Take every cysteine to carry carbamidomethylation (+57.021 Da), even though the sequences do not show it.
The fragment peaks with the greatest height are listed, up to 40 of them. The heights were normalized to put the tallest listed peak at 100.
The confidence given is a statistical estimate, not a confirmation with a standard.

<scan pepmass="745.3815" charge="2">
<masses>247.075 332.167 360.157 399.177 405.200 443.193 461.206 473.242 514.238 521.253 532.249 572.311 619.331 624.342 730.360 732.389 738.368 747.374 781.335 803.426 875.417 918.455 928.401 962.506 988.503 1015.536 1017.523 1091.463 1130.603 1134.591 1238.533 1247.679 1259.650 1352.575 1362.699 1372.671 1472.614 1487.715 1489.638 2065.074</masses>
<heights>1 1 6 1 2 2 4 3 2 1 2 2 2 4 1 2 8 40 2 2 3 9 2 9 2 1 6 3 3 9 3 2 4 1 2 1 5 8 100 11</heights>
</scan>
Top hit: VMEIVDADEK[hydroxyisobutyryl]VR
Assignment confidence: 40%
Could also be: something else (confidence 60%)
Measured neutral mass: 1488.748 Da
Labelled peaks: 332.167 [a3]; 360.157 [b3]; 473.242 [b4]; 572.311 [b5]; 732.389 [y5]; 803.426 [y6]; 918.455 [y7]; 1017.523 [y8]; 1130.603 [y9]; 1259.650 [y10]; 1372.671 [y11-H2O]

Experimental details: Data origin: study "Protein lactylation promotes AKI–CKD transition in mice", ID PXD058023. The sample material stems from Mus musculus. Sample details: material: kidney. Proteolysis was carried out with trypsin. MS instrument: timsTOF Pro. Fragment m/z values are singly charged equivalents where a charge could be assigned, and as recorded otherwise.